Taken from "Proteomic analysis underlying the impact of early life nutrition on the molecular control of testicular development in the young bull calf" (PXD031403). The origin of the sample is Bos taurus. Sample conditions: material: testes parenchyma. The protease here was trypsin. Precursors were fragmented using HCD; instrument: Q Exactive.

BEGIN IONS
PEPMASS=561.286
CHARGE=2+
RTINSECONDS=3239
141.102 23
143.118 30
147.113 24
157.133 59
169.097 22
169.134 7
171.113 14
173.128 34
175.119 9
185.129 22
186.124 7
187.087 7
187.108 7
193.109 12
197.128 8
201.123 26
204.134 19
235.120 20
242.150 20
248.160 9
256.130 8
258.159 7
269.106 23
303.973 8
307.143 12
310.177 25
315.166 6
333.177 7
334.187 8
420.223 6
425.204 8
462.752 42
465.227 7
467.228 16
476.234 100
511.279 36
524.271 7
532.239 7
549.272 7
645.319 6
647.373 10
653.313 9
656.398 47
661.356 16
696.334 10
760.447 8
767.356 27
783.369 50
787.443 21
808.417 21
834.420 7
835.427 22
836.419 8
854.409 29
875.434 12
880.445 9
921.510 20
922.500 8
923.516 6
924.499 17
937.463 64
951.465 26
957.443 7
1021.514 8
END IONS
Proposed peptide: AVPASFEIC[Carbamidomethyl]K
How sure: very strong, 99%
Modified residues: carbamidomethylation on C9
Monoisotopic mass: 1120.5587 Da
Bonds covered: 8 of 9
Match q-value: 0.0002
Protein: Crystallin beta-gamma domain containing 3 (CRYBG3, G3MZ11)
Species: Bos taurus
Precursor neutral mass: 1120.557 Da
Order not fixed by the main ion series: A1-V2
Assigned peaks:
147.113	y1
307.143	y2
420.223	y3
549.272	y4
696.334	y5
783.369	y6
854.409	y7
951.465	y8
476.234	y8++
171.113	b2
532.239	y4-NH3
467.228	y8-H2O++
957.443	b9-H2O
143.118	a2
256.130	PAS internal
Probably mixed in: ALGLNEVDYK (2+), giving b2 185.129, b3 242.150, y2 310.177, y3 425.204, y4 524.271, y5 653.313, y6 767.356, y7 880.445, y8 937.463